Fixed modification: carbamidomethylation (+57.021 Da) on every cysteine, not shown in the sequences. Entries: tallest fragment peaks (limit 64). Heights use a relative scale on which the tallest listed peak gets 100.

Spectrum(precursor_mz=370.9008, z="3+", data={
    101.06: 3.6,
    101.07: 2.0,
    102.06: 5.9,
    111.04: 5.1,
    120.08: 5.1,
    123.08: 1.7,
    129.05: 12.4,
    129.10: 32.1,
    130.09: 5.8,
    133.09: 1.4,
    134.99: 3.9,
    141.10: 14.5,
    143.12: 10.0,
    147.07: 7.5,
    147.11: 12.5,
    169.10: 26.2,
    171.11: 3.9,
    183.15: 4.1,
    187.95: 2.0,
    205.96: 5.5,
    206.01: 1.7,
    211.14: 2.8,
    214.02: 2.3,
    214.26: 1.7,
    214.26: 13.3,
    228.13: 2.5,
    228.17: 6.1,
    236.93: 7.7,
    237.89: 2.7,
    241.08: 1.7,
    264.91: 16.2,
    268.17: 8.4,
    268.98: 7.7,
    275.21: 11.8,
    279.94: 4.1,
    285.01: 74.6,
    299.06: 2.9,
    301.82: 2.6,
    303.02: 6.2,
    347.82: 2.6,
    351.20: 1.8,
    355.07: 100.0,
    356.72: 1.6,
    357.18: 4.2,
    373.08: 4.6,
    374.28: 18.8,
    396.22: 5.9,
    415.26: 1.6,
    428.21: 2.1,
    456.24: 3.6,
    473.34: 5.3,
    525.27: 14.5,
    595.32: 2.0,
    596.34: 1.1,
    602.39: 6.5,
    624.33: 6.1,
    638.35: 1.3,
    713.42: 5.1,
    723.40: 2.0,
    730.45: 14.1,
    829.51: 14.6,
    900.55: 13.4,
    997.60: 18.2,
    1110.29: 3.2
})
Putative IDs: {"IPAVQEVVKK": "99%"}
Modifications: none
Formula: C51H91N13O14
Calculated mass: 1109.6808 Da
Precursor mass error: -0.2 ppm
Intensity explained: 37%
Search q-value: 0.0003
Protein: Chaperone protein DnaK2 (dnaK2, P22358)
Position in protein: 341-350
Organism: Synechocystis sp.
Neutral mass: 1109.681 Da
Interpreted peaks:
| m/z | ion |
|---|---|
| 101.07 | immonium Q |
| 102.06 | immonium E |
| 129.10 | y1-H2O |
| 130.09 | y1-NH3 |
| 147.11 | y1 |
| 183.15 | a2 |
| 211.14 | b2 |
| 268.17 | PAV internal |
| 275.21 | y2 |
| 356.72 | y6-H2O 2+ |
| 357.18 | VQE internal |
| 374.28 | y3 |
| 396.22 | PAVQ internal |
| 415.26 | y7 2+ |
| 428.21 | AVQE internal |
| 456.24 | VQEV internal |
| 473.34 | y4 |
| 525.27 | PAVQE internal |
| 602.39 | y5 |
| 624.33 | PAVQEV internal |
| 638.35 | b6 |
| 713.42 | y6-NH3 |
| 730.45 | y6 |
| 829.51 | y7 |
| 900.55 | y8 |
| 997.60 | y9 |

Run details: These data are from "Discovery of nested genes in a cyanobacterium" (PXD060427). Organism(s): Synechocystis sp. PCC 6803. The study combined ribosome profiling and deep proteomics to identify nested genes in the cyanobacterium Synechocystis sp. PCC 6803. FLAG-tagged proteins, including nested-gene products and their host-gene products, with sfGFP-FLAG as control, were expressed from a rhamnose-inducible plasmid and subjected to anti-FLAG co-immunoprecipitation in triplicate. Sample details: strain: PCC 6803; material: cells; genotype: wild type with plasmid pVZ322S expressing Slr1079-3xFLAG; treatment: bait: Slr1079-3xFLAG; time: 24 h after rhamnose induction; medium: CD medium (high-density cultivation); extract: anti-FLAG co-immunoprecipitation eluate. Proteins were subjected to digestion with trypsin. The measurements were made on Q Exactive HF. Fragment peaks have been charge-reduced to 1+ wherever their charge could be determined.